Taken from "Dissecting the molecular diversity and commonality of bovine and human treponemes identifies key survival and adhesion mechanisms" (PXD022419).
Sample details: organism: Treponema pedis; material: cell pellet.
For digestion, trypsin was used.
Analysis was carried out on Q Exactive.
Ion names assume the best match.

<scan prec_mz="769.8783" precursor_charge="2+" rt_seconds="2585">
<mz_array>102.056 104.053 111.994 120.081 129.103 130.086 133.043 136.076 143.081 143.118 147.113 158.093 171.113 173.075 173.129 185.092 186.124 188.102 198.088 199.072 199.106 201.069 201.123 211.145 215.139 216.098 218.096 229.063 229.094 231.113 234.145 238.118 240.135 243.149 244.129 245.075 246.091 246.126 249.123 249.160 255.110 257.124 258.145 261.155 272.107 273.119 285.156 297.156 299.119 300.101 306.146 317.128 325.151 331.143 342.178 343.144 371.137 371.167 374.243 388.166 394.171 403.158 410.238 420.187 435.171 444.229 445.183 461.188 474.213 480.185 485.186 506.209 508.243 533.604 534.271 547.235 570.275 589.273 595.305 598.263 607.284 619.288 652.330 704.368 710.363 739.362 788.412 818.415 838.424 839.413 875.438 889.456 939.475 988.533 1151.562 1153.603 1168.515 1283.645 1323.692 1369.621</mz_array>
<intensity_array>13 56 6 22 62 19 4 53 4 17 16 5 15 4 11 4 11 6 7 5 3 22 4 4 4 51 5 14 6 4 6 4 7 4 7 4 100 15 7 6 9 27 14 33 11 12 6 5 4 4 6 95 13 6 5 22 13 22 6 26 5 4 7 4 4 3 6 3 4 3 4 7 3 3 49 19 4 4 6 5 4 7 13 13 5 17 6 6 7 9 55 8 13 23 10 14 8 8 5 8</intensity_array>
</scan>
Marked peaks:
104.05,imm(M)
129.10,y(1)-H2O
130.09,y(1)-NH3
133.04,imm(C(cam))
136.08,imm(Y)
143.08,int. AA
143.12,int. IG-CO
147.11,y(1)
171.11,int. IG
218.10,a(2)
229.06,b(2)-NH3
229.09,int. GNG
244.13,y(2)-NH3
246.09,b(2)
257.12,int. NAA
261.16,y(2)
285.16,int. IGN
299.12,b(3)-H2O
300.10,b(3)-NH3
306.15,int. AAY
317.13,b(3)
331.14,int. GIC(cam)
342.18,int. IGNG
371.14,b(4)-NH3
374.24,y(3)
388.17,b(4)
420.19,int. NAAY
444.23,int. GIC(cam)I
445.18,int. NGIC(cam)
534.27,y(4)
704.37,y(6)
818.42,y(7)
875.44,y(8)
988.53,y(9)
Assignment: MNAAYIGNGIC(cam)INK
Estimated probability: 99%
Mods: carbamidomethylation on C11; Elemental formula: C65H107N19O20S2; Share of listed intensity explained: 57%; Bonds covered: 11 of 13; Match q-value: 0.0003; From protein: M18 family aminopeptidase (TPE_1815, S6A8R5); Neutral mass: 1537.742 Da
Probably mixed in: NTGLTLTVSGPTYSK, charge 2, m/z 769.91; its peaks: b(2) 216.10, y(2) 234.15, b(3) 273.12, y(5) 595.31, y(6) 652.33, y(7) 739.36, y(9) 939.48, y(11) 1153.60